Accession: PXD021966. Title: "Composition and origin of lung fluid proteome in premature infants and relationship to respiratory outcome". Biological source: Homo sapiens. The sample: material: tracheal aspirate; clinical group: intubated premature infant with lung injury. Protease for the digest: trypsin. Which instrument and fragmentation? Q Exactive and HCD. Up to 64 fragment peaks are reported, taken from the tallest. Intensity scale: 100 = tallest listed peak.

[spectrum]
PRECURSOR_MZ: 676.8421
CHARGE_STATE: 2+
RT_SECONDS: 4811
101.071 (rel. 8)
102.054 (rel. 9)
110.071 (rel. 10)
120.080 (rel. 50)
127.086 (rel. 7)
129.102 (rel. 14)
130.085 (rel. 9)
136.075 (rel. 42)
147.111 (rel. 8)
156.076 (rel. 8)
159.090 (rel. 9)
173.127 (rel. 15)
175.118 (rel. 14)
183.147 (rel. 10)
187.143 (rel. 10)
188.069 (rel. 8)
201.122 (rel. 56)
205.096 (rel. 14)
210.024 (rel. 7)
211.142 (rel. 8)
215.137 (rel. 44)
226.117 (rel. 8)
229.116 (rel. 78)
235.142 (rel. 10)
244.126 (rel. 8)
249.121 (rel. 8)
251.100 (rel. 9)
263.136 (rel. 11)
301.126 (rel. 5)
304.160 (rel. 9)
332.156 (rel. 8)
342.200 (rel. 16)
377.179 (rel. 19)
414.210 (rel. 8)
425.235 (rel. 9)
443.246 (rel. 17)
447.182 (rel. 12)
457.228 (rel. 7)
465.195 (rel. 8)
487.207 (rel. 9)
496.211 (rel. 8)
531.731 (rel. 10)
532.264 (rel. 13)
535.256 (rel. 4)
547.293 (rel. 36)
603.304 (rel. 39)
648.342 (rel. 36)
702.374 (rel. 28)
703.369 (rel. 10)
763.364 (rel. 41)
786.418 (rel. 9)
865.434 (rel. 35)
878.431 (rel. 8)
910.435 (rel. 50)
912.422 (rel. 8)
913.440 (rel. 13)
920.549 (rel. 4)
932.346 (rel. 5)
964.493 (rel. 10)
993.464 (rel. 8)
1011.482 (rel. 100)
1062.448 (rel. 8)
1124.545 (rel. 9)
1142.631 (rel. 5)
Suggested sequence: DLITFDTPFAGR (high, 99%)
Modified residues: none | Calculated monoisotopic mass: 1351.6772 Da | Share of listed intensity explained: 52% | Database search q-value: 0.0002 | Species: Homo sapiens
Explained peaks: y1 at 175.118, y5 at 547.293, y6 at 648.342, y7 at 763.364, y8 at 910.435, y9 at 1011.482, b2 at 229.116, b3 at 342.200, b4 at 443.246, y9-18 at 993.464, b4-18 at 425.235, a2 at 201.122, int(IT-28) at 187.143, int(IT) at 215.137, int(TF) at 249.121, int(TFDT) at 465.195, imm F at 120.080